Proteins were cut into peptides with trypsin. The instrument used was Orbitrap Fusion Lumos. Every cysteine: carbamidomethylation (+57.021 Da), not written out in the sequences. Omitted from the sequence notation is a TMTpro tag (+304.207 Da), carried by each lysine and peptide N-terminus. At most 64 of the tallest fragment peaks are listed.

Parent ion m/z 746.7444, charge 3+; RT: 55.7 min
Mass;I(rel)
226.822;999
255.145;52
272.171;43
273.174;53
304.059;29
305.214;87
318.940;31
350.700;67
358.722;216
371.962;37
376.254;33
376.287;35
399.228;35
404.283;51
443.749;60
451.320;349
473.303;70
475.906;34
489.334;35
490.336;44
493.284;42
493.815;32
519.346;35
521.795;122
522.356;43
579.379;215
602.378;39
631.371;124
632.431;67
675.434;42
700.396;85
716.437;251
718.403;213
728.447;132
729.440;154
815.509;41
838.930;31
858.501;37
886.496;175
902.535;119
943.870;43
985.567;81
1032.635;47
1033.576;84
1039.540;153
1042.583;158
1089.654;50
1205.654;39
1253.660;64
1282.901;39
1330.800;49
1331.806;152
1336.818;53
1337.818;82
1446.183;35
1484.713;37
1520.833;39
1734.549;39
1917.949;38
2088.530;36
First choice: PASASPAVGYMSVHQK - 99%
Molecular formula: C87[13C]14H162N22[15N]4O28S
Mass error: -0.4 ppm
Intensity explained: 43%
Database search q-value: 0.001
Order not shown by the fragments: P1-A2, S3-A4, P6-A7
Peak identities: 451.320 y1 +K; 579.379 y2 +Q; 716.437 y3 +H; 358.722 y3(2+); 815.509 y4 +V; 902.535 y5 +S; 1033.576 y6 +M; 1253.660 y8 +GY; 1520.833 y11 +PAV; 473.303 b2 +PA; 631.371 b4 +SA; 718.403 b5 +S; 886.496 b7 +PA; 985.567 b8 +V; 1042.583 b9 +G; 1205.654 b10 +Y; 700.396 b5-18; 858.501 a7; 305.214 whole tag